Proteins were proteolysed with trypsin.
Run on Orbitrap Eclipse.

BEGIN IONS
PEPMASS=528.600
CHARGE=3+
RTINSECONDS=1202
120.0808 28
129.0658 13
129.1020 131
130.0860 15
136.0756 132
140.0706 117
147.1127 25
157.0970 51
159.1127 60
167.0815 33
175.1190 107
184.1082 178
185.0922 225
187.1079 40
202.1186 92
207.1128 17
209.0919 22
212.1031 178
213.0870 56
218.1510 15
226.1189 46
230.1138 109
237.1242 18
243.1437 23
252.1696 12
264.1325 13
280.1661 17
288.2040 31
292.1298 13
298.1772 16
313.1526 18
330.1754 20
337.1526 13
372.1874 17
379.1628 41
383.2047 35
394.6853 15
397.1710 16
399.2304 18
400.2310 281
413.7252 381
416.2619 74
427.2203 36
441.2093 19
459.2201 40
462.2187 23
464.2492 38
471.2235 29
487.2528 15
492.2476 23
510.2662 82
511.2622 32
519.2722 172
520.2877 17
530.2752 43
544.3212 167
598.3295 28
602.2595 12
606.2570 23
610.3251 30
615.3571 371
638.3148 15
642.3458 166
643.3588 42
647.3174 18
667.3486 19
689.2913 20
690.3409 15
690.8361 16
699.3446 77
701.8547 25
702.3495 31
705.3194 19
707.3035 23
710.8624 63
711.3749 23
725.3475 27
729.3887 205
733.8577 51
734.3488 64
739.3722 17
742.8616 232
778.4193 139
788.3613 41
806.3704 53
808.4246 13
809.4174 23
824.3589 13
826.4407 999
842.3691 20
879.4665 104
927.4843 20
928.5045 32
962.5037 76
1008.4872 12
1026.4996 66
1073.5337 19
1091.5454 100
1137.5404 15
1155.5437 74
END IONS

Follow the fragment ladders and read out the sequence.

Precursor neutral mass is 1582.778 Da (m/z 528.600, charge state 3+).

y series from the C-terminal end, starting value H2O + H+ (19.018):
y1 175.1190: +156.1012 = R
y2 288.2040: +113.0850 = L/I
y3 416.2619: +128.0579 = Q
y4 544.3212: +128.0593 = Q
y5 615.3571: +71.0359 = A
y6 778.4193: +163.0622 = Y
y7 879.4665: +101.0472 = T
y8 1026.4996: +147.0331 = M(+15.99)
y9 1155.5437: +129.0441 = E
MH+ exceeds the last y ion by 428.24, corresponding to a gap, left open

b series from the N-terminal end, starting value H+ (1.007):
b2 187.1079: +186.1006 = a mass that would fit S + V
b? 705.3194: +518.2115 = a gap, left open
b? 806.3704: +101.0510 = T

Between the cleavages of b 187.1079 and y 1155.5437, by the precursor mass: 242.14 = a mass that would fit E + L/I, or K + N

These singly charged ions give only part of the sequence: <186.1006><242.14>EM[+15.9949]TYAQQLR. Leu and Ile weigh the same, so both are written L.

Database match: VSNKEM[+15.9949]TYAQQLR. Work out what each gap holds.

- VS: calculated 186.100, observed 186.1006
- NK: calculated 242.138, observed 242.14
Peptide mass: 1582.777 Da (calculated).

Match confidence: 99%
Ions assigned: y1 = 175.1190; y2 = 288.2040; y3 = 416.2619; y4 = 544.3212; y5 = 615.3571; y6 = 778.4193; y7 = 879.4665; y8 = 1026.4996; y9 = 1155.5437; y11^2+ = 699.3446; y12^2+ = 742.8616; b2 = 187.1079; b6 = 705.3194; b7 = 806.3704; y3-NH3 = 399.2304; y5-NH3 = 598.3295; y8-CH4SO = 962.5037; y8-H2O = 1008.4872; y9-CH4SO = 1091.5454; y9-H2O = 1137.5404; y11-CH4SO^2+ = 667.3486; y11-H2O^2+ = 690.3409; y11-NH3^2+ = 690.8361; y12-CH4SO^2+ = 710.8624; y12-H2O^2+ = 733.8577; y12-NH3^2+ = 734.3488; b7-H2O = 788.3613; b7-H2O^2+ = 394.6853; a2 = 159.1127; internal SNK = 330.1754; internal NKE = 372.1874; internal SNKE = 459.2201; immonium Y = 136.0756
Another precursor seems to contribute: QTPSIEPQR, charge 2, m/z 528.28; its peaks: b2 = 230.1138; y3 = 400.2310; y6 = 729.3887; y7 = 826.4407; y8 = 927.4843